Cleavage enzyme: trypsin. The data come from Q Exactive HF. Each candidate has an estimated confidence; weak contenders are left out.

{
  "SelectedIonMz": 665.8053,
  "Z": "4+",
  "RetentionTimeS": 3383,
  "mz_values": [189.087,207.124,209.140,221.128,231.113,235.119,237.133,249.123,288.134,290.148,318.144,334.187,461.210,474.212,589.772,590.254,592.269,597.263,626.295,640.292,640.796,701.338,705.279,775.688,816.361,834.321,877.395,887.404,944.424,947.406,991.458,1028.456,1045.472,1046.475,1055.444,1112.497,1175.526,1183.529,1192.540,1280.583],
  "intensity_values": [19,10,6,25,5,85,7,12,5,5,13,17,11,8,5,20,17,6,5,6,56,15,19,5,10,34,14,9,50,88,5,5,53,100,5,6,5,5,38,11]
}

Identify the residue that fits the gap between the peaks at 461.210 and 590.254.
The separation is 129.044, consistent with glutamate (E) at residue mass 129.043.

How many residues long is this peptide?
Its length is 24 residues.

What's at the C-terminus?
That is arginine (R).

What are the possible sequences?
STFTGADNIAMRDPHVIEDENGDR [high]

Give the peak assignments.
189.087	b(2)
207.124	internal PH-CO
209.140	internal HV-CO
221.128	internal TF-CO
231.113	internal TF-H2O
235.119	internal PH
237.133	internal HV
249.123	internal TF
290.148	y(2)
318.144	b(3)-H2O
334.187	internal PHV
461.210	y(4)
474.212	internal AMRD
590.254	y(5)
592.269	y(10)^2+
640.796	y(11)^2+
705.279	y(6)
775.688	y(21)^3+
834.321	y(7)
877.395	y(15)^2+
887.404	parent^3+
947.406	y(8)
1028.456	y(9)-H2O
1046.475	y(9)
1112.497	y(20)^2+
1183.529	y(10)
1280.583	y(11)

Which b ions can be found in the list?
b2.

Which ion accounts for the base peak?
The ion at m/z 1046.475 is y(9), corresponding to the last 9 residues (VIEDENGDR), charge 1+.

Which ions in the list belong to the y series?
y2, y4, y5, y6, y7, y8, y9, y10, y11, y15, y20 and y21.